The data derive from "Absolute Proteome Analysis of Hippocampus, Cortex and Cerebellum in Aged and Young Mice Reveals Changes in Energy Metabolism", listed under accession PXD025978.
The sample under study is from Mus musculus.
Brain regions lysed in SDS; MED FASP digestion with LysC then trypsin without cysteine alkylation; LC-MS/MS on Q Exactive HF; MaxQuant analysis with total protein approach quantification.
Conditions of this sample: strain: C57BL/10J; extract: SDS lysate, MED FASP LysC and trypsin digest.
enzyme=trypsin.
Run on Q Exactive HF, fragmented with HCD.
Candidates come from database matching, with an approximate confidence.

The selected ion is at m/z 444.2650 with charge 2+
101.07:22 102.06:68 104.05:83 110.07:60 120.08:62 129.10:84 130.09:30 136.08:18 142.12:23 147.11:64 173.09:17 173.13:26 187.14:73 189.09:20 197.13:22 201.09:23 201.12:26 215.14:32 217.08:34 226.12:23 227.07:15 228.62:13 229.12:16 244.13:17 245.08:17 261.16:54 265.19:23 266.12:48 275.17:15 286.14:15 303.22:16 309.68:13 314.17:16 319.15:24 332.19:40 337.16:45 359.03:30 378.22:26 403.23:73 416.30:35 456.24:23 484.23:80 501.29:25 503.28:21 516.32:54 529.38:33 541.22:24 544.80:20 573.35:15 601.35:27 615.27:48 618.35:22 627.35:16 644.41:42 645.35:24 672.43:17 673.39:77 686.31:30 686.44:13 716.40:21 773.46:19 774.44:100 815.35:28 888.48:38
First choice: ITGLDLQK
Conf.: 0.98
Next best: none
PTMs: none | Theoretical neutral mass: 886.5124 Da | Precursor error: +3.4 ppm | Intensity explained: 25% | Cleavages seen: 5 of 7 | Residues the ladder does not order: G3-L4, D5-L6
Annotated peaks: 774.44 y7+, 129.10 y1-H2O+, 673.39 y6+, 187.14 a2+, 147.11 y1+, 215.14 b2+, 130.09 y1-NH3+, 197.13 b2-H2O+, 101.07 imm. Q, 503.28 y4+, 275.17 y2+
Likely also present: HQAFMAELAANK, charge 3, m/z 444.23; its peaks: 261.16 y2+, 266.12 b2+, 332.19 y3+, 337.16 b3+, 403.23 y4+, 484.23 b4+, 516.32 y5+, 615.27 b5+, 686.31 b6+, 815.35 b7+